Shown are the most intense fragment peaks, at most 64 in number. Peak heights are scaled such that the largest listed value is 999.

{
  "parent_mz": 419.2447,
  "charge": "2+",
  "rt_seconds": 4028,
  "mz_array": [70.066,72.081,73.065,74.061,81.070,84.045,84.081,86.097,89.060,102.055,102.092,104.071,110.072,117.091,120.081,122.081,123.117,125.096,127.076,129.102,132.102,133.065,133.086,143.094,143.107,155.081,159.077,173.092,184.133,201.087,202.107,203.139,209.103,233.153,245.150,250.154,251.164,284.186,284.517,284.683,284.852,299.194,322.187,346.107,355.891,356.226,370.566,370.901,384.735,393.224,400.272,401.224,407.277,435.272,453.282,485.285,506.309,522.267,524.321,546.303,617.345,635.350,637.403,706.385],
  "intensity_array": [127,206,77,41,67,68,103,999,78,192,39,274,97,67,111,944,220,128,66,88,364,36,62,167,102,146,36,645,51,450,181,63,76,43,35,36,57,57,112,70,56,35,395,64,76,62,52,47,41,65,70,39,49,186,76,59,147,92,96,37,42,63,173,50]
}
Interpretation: AEIAHIAL, 0.99
Modified residues: none
Chemical formula: C38H64N10O11
Precursor mass error: -0.9 ppm
Matched intensity: 46%
Cleavages seen: 6 of 7
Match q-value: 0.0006
Precursor neutral mass: 836.475 Da
Fragment ions: 86.097 -> immonium L/I; 173.092 -> a2; 201.087 -> b2; 322.187 -> int IAH; 132.102 -> y1; 102.055 -> immonium E; 435.272 -> y4-H2O; 637.403 -> y6; 110.072 -> immonium H; 524.321 -> y5; 522.267 -> b5; 453.282 -> y4; 84.045 -> immonium E-H2O; 393.224 -> int AHIA; 203.139 -> y2; 635.350 -> b6; 706.385 -> b7; 617.345 -> b6-H2O

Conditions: The sample is from Homo sapiens. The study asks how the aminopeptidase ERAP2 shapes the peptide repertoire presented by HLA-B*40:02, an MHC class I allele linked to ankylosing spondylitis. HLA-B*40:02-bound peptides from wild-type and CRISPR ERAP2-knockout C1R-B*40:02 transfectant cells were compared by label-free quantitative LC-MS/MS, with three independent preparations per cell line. HLA class I peptides immunopurified from 1x10^9 cells with W6/32 antibody, eluted with 1% TFA, 5 kDa filtered; Reprosil C18-Aqua capillary column, 180 min 7-40% acetonitrile gradient, Q Exactive Plus data-dependent MS/MS. Experimental condition: strain: HMy2.C1R transfected with HLA-B*40:02; material: B lymphoblastoid cells; extract: HLA class I-bound peptides (W6/32 immunoaffinity, acid elution). Measurement was carried out with no protease digestion. Ions fragmented via HCD.